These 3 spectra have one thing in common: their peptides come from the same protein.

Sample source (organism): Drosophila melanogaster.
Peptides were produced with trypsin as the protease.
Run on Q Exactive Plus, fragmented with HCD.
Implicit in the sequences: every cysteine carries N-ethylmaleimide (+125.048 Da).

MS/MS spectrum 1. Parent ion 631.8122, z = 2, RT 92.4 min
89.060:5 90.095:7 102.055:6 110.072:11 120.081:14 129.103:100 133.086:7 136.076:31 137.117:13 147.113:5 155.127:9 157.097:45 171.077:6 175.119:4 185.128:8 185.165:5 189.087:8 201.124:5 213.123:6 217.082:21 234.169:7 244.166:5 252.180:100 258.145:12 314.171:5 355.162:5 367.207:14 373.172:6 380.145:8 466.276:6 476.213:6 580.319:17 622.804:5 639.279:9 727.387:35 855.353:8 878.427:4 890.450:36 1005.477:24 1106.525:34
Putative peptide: GVTDYFNVDPK[+8.0142]
Confidence: 0.99
Other contenders: none in contention
Peaks accounted for: 252.180 y(2)+, 129.103 a(2)+, 157.097 b(2)+, 890.450 y(7)+, 727.387 y(6)+, 1106.525 y(9)+, 136.076 imm. Y, 1005.477 y(8)+, 217.082 int. TD, 580.319 y(5)+, 120.081 imm. F, 367.207 y(3)+, 137.117 y(1)-H2O+, 258.145 b(3)+, 155.127 y(1)+, 380.145 int. TDY, 189.087 int. TD-CO, 234.169 y(2)-H2O+, 476.213 int. FNVD, 373.172 b(4)+, 466.276 y(4)+, 201.124 int. VT, 622.804 precursor-H2O++, 355.162 b(4)-H2O+

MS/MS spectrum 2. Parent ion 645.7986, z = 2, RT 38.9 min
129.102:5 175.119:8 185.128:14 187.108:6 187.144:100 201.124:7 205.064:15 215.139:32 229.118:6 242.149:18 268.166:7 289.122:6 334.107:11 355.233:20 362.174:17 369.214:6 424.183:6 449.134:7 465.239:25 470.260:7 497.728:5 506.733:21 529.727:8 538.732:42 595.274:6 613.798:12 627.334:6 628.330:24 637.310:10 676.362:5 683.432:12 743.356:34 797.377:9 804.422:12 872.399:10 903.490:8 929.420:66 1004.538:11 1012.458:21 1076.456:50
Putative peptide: TIM[+15.9949]GEDGTDIGR[+10.0083]
Confidence: 0.99
Other contenders: none in contention
Peaks accounted for: 187.144 a(2)+, 929.420 y(9)+, 1076.456 y(10)+, 538.732 y(10)++, 743.356 y(7)+, 215.139 b(2)+, 628.330 y(6)+, 1012.458 y(10)-CH4SO+, 506.733 y(10)-CH4SO++, 355.233 y(3)+, 242.149 y(2)+, 362.174 b(3)+, 205.064 int. M[+15.9949]G, 185.128 y(1)+, 613.798 precursor-CH4SO++, 334.107 int. M[+15.9949]GE, 872.399 y(8)+, 529.727 y(10)-H2O++, 470.260 y(4)+, 201.124 int. DI-CO, 449.134 int. M[+15.9949]GED, 229.118 int. DI, 595.274 y(11)++

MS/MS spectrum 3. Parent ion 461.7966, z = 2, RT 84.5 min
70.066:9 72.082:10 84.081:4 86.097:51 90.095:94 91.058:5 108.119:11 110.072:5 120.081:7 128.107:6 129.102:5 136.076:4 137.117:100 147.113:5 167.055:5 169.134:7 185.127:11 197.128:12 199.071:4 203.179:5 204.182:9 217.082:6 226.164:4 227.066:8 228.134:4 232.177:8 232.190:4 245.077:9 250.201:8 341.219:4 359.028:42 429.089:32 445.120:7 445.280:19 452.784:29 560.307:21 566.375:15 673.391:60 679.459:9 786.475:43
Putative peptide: K[+8.0142]LIDFLR[+10.0083]
Confidence: 0.99
Other contenders: none in contention
Peaks accounted for: 673.391 y(5)+, 86.097 imm. L/I, 786.475 y(6)+, 560.307 y(4)+, 445.280 y(3)+, 185.127 y(1)+, 250.201 b(2)+, 120.081 imm. F, 232.190 b(2)-H2O+

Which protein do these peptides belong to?
serine C-palmitoyltransferase (lace, Q9U912).

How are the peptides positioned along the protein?
GVTDYFNVDPK (404-414), KLIDFLR (439-445), TIMGEDGTDIGR (471-482).

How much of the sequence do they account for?
A total of 30 of 597 residues (5%).